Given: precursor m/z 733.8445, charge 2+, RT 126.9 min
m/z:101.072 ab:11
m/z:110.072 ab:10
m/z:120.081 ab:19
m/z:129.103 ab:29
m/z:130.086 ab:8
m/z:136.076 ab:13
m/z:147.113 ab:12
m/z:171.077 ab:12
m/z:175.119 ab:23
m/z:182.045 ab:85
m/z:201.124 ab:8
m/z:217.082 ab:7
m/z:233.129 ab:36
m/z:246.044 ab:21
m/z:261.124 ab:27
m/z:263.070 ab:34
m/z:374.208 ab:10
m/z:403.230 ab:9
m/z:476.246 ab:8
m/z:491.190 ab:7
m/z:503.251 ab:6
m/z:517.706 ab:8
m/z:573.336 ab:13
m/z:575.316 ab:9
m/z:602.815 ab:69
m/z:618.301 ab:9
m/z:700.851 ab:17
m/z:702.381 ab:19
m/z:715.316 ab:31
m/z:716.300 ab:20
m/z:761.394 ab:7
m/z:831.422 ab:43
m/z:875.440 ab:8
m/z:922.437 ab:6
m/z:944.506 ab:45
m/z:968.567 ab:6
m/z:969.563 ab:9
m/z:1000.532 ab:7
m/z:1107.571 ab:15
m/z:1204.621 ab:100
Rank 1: DM(ox)PYLEEAVVER
Match confidence: 0.99
Other candidates: -
Modified residues: oxidation on M2 | Precursor mass error: -1.0 ppm | Backbone bonds with an ion: 8 of 11 | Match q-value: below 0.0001 | Source protein: Transforming acidic coiled-coil protein, isoform K (tacc, A0A0B4JD97) | Residues: 668-679 | Taxon: Drosophila melanogaster | Order not shown by the fragments: D1-M2, A8-V9, V10-E11
Labelled peaks:
136.076	imm. Y
175.119	y1
233.129	PY-CO internal
261.124	PY internal
263.070	b2
374.208	PYL internal
403.230	y3
503.251	PYLE internal
573.336	y5
602.815	y10²⁺
702.381	y6
831.422	y7
944.506	y8
1107.571	y9
1204.621	y10

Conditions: Taxonomy: Drosophila melanogaster. Recorded for this sample: strain: S2R+; material: cells; genotype: control knockdown (lacZ dsRNA). Digestion protease: trypsin. Acquisition details: instrument Q Exactive Plus, fragmentation HCD.